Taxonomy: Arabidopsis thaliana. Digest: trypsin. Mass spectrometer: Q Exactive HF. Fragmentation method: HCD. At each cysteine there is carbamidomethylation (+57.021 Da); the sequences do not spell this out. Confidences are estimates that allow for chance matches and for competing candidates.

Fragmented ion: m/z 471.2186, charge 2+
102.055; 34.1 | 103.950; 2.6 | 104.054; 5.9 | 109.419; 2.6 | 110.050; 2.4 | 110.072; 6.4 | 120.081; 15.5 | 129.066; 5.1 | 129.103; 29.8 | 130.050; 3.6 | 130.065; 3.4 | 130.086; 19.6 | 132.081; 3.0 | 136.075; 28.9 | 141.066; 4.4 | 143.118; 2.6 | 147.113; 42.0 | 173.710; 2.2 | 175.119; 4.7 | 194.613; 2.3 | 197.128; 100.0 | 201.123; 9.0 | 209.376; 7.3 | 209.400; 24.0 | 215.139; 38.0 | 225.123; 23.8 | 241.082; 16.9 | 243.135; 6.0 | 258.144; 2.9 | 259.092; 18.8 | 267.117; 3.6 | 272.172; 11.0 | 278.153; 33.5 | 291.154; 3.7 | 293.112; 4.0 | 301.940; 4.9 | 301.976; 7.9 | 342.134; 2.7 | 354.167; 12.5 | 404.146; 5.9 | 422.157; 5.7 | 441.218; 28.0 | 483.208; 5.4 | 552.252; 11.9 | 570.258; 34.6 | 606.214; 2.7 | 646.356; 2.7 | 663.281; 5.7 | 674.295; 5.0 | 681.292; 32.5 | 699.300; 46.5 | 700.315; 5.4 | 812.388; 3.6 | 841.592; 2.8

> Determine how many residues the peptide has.
Residue count: 7.

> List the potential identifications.
ELEEYMK
Chance of being right: 99%

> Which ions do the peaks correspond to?
699.300 -> y5; 147.113 -> y1; 215.139 -> a2; 570.258 -> y4; 102.055 -> a1; 278.153 -> y2; 681.292 -> y5-H2O; 129.103 -> y1-H2O; 136.075 -> imm. Y; 441.218 -> y3; 225.123 -> b2-H2O; 130.086 -> y1-NH3; 259.092 -> int EE; 241.082 -> int EE-H2O; 354.167 -> b3-H2O; 552.252 -> y4-H2O; 243.135 -> b2; 404.146 -> int EEY-H2O; 104.054 -> imm. M; 422.157 -> int EEY; 483.208 -> b4-H2O; 293.112 -> int EY; 812.388 -> y6